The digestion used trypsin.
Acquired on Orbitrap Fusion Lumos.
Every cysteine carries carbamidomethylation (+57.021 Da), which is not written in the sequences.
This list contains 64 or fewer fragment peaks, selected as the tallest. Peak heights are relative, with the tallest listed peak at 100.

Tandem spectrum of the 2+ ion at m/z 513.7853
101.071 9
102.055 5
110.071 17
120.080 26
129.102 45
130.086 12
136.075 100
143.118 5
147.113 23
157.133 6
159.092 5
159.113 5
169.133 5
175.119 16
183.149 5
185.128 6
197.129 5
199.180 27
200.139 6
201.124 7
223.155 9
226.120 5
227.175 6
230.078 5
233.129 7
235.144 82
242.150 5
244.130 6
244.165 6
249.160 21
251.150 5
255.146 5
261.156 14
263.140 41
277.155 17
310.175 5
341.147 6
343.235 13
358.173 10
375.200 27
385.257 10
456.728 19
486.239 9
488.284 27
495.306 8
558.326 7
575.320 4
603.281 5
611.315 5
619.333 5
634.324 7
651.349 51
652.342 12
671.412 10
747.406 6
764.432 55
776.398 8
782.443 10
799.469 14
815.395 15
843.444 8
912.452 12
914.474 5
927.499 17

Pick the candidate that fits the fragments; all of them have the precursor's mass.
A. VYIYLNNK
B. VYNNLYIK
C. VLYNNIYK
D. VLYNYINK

A. Looking at matched b and y ions, we get 8 for A, 4 for B, 4 for C and 4 for D.

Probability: 99%
Annotation: immonium Y at 136.075; a2+ at 235.144; y6+ at 764.432; y5+ at 651.349; y1-H2O+ at 129.102; b2+ at 263.140; y4+ at 488.284; y3+ at 375.200; y1+ at 147.113; YI-CO internal at 249.160; YI internal at 277.155; y7+ at 927.499; y2+ at 261.156; y1-NH3+ at 130.086; y3-NH3+ at 358.173; y5-NH3+ at 634.324; y6-NH3+ at 747.406; y2-NH3+ at 244.130